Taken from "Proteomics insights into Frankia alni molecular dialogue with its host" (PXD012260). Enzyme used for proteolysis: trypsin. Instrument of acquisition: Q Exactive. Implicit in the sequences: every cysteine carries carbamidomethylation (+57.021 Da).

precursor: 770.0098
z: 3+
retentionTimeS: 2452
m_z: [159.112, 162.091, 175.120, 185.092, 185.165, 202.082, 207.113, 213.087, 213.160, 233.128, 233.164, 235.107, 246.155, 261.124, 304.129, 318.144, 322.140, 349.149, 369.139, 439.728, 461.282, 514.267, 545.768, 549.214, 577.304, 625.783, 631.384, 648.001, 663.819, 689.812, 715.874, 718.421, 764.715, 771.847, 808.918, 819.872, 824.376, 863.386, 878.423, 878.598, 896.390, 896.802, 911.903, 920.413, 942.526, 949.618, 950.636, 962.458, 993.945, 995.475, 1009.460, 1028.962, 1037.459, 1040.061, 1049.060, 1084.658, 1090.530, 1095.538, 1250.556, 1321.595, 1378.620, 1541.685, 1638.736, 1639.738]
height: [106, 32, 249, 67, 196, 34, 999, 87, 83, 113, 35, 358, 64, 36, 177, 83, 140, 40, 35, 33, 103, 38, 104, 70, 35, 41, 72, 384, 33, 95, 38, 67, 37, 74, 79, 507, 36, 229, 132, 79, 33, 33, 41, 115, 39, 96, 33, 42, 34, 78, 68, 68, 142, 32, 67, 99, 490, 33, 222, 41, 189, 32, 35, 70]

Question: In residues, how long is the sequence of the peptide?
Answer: Residue count: 21.

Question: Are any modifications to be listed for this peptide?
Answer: No, there is none to report.

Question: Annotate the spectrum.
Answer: y(4) (461.282), y(6) +GI (631.384), y(7) +S (718.421), y(8)^2+ +C (439.728), y(10) +PD (1090.530), y(10)^2+ (545.768), y(11) +C (1250.556), y(11)^2+ (625.783), y(12) +A (1321.595), y(13) +G (1378.620), y(13)^2+ (689.812), y(14) +Y (1541.685), y(15) +P (1638.736), y(15)^2+ (819.872), y(16)^2+ +S (863.386), y(17)^2+ +N (920.413), y(18)^2+ +F (993.945), y(19)^2+ +S (1037.459), b(2) +SF (235.107), b(3) +S (322.140), y(17)-NH3^2+ (911.903), b(3)-H2O (304.129), a(2) (207.113), int. SP (185.092), int. NS (202.082), int. PD (213.087), int. PY-CO (233.128), int. PY (261.124), int. PYG (318.144), int. SFN (349.149), int. PYGAC (549.214)

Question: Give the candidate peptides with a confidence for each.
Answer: SFSFNSPYGACPDCSGIGTRK (confidence 99%)